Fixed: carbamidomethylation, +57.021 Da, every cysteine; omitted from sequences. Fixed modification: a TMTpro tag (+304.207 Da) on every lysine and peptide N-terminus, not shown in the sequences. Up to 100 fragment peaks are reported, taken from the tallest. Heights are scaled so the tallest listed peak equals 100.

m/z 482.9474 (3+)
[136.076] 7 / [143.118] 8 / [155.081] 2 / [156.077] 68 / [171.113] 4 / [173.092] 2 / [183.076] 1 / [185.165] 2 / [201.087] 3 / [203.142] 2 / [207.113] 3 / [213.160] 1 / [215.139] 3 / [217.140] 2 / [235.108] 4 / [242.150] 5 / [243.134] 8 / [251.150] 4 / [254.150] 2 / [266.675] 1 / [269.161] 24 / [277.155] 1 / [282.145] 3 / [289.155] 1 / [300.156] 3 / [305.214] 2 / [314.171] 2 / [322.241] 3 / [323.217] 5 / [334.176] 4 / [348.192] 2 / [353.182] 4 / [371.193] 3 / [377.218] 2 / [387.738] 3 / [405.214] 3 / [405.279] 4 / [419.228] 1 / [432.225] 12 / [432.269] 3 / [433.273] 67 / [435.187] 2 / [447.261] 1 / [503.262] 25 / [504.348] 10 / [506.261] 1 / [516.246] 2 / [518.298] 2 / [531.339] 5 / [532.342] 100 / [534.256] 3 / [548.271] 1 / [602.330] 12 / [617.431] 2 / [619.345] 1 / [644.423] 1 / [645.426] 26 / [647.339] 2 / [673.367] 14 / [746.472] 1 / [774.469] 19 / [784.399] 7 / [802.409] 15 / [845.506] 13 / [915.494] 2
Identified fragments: b2 (532.342), y1 (156.077), b1 (433.273), b3 (645.426), y4 (503.262), y2 (269.161), b4 (774.469), y7 (802.409), y6 (673.367), b5 (845.506), y3 (432.225), y5 (602.330), a2 (504.348), int LE (243.134), int AV-28 (143.118), imm Y (136.076), y7-18 (784.399), int AVA (242.150), int AV (171.113), int VAY (334.176), int AY (235.108), a1 (405.279), y2-18 (251.150), int EAV-18 (282.145), int EA (201.087), int LE-28 (215.139), int EAVA (371.193), int AVAY (405.214), int AY-28 (207.113), int EAV (300.156), int EA-28 (173.092), int LEA (314.171), cleaved tag (305.214), int VL-28 (185.165), int AYL (348.192), a3 (617.431), y8 (915.494), a4 (746.472), int VAYL (447.261), int EA-18 (183.076), int VL (213.160), int YL (277.155)
ID: QVLEAVAYLH (confidence 99%)
Mods: only the fixed ones
Molecular formula: C61[13C]7H108N14[15N]2O18
Intensity explained: 90%
Backbone bonds with an ion: 9 of 9
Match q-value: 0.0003
Source protein: CaM kinase-like vesicle-associated protein (Camkv, Q3UHL1)
Residues: 128-137
Residues whose order the peaks leave open: none

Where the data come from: Sample organism: Mus musculus. Sample conditions: extract: streptavidin-enriched biotinylated proteins; fraction: fraction 6. The proteins underwent trypsin digestion. Dissociation method: HCD.